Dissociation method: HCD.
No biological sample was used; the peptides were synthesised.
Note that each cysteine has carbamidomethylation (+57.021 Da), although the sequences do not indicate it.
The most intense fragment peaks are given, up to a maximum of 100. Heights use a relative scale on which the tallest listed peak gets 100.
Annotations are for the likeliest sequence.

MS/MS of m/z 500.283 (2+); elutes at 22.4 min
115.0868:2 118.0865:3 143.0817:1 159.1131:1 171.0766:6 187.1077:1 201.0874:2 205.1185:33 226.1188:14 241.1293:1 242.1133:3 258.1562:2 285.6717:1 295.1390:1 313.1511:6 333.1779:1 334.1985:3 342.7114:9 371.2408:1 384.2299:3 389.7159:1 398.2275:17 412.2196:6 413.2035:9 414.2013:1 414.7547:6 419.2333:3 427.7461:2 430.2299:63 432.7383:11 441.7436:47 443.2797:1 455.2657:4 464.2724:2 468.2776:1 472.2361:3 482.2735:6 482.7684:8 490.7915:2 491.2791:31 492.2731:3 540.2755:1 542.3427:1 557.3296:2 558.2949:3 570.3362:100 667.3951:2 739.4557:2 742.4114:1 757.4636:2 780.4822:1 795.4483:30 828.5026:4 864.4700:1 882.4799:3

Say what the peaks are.
118.09: y1 +V | 205.12: y2 +S | 333.18: y3 +Q | 430.23: y4 +P | 742.41: y7 +LAQ | 258.16: b2 +TR | 371.24: b3 +L | 570.34: b5 +AQ | 285.67: b5^2 | 667.40: b6 +P | 334.20: b6^2 | 795.45: b7 +Q | 398.23: b7^2 | 882.48: b8 +S | 441.74: b8^2 | 187.11: y2-H2O | 412.22: y4-H2O | 413.20: y4-NH3 | 540.28: y5-H2O | 241.13: b2-NH3 | 389.72: b7-NH3^2 | 864.47: b8-H2O | 432.74: b8-H2O^2 | 542.34: a5 | 491.28: parent-H2O^2 | 226.12: int QP | 295.14: int PQS-H2O | 313.15: int PQS

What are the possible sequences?
TRLAQPQSV
Estimated confidence: very strong

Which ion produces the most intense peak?
m/z 570.3362 = b5; the first 5 residues (TRLAQ), charge 1+.